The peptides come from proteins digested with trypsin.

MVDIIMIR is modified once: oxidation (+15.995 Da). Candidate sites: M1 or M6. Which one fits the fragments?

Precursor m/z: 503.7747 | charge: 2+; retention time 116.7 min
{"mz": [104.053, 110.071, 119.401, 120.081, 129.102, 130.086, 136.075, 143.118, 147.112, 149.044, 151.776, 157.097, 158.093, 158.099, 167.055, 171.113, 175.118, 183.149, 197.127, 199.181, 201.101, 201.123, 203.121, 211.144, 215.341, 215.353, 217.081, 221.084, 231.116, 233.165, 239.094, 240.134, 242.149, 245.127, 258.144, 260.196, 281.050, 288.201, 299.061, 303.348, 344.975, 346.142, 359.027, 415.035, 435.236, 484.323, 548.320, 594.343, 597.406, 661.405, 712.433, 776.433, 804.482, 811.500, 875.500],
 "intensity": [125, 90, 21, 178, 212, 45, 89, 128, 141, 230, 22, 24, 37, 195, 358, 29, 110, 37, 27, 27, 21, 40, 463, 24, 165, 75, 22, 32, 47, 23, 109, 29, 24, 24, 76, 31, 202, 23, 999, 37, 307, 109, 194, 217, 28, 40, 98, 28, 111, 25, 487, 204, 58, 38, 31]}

MVDIIM[Oxidation]IR, with M6 as the site. Take b3 at 346.142, y4 at 548.320 and y6 at 776.433: this evidence fits M6 and not M1.

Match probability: 99%
Fragment ions: 104.053 is imm M | 158.093 is y1-NH3 | 175.118 is y1 | 203.121 is a2 | 231.116 is b2 | 288.201 is y2 | 346.142 is b3 | 435.236 is y3 | 484.323 is y4-CH4SO | 548.320 is y4 | 597.406 is y5-CH4SO | 661.405 is y5 | 712.433 is y6-CH4SO | 776.433 is y6 | 811.500 is y7-CH4SO | 875.500 is y7